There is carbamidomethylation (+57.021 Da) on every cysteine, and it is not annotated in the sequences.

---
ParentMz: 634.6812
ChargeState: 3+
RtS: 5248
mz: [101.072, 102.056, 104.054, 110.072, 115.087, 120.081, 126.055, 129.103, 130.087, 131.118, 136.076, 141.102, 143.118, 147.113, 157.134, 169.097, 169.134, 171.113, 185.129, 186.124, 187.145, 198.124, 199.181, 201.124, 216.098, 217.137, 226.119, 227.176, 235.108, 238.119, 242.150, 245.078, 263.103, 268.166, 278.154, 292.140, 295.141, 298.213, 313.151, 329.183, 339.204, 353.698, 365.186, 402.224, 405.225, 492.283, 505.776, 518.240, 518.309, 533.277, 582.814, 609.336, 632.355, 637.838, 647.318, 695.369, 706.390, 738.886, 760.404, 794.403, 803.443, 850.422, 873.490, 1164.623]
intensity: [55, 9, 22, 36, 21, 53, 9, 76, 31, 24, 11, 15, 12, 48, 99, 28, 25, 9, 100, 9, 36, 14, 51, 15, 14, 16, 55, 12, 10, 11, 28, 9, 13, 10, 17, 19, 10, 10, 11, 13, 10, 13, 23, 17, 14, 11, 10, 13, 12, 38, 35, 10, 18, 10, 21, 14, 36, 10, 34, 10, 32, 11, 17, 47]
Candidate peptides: {"IALQSPQPGHIINPASMK": "firm, 99%"}
PTMs: none
Formula: C84H140N24O24S
Theoretical neutral mass: 1901.0193 Da
Error: +1.3 ppm
Explained intensity: 70%
Bond coverage: 13 of 17
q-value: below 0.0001
From protein: Proliferation marker protein Ki-67 (Mki67, E9PVX6)
Residues: 1821-1838
Fragment assignments: 101.072 -> imm(Q), 104.054 -> imm(M), 110.072 -> imm(H), 129.103 -> y1-H2O+, 130.087 -> y1-NH3+, 141.102 -> PA-CO internal, 147.113 -> y1+, 157.134 -> a2+, 169.097 -> PA internal, 185.129 -> b2+, 198.124 -> PQ-CO internal, 199.181 -> II-CO internal, 216.098 -> QS internal, 226.119 -> PQ internal, 227.176 -> II internal, 242.150 -> LQ internal, 278.154 -> y2+, 292.140 -> PGH internal, 295.141 -> QSP-H2O internal, 298.213 -> b3+, 313.151 -> QSP internal, 329.183 -> LQS internal, 365.186 -> y3+, 405.225 -> PGHI internal, 505.776 -> y9++, 518.309 -> PGHII internal, 533.277 -> y5+, 582.814 -> y11++, 632.355 -> PGHIIN internal, 637.838 -> y12-H2O++, 647.318 -> y6+, 695.369 -> y13++, 738.886 -> y14++, 760.404 -> y7+, 794.403 -> y15-NH3++, 873.490 -> y8+, 1164.623 -> y11+

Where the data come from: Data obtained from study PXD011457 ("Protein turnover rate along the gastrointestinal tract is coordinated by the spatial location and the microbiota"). Sample: Mus musculus. Sample conditions: fraction: SAX fraction pH 11. The protease used was trypsin. Ion dissociation was performed by HCD.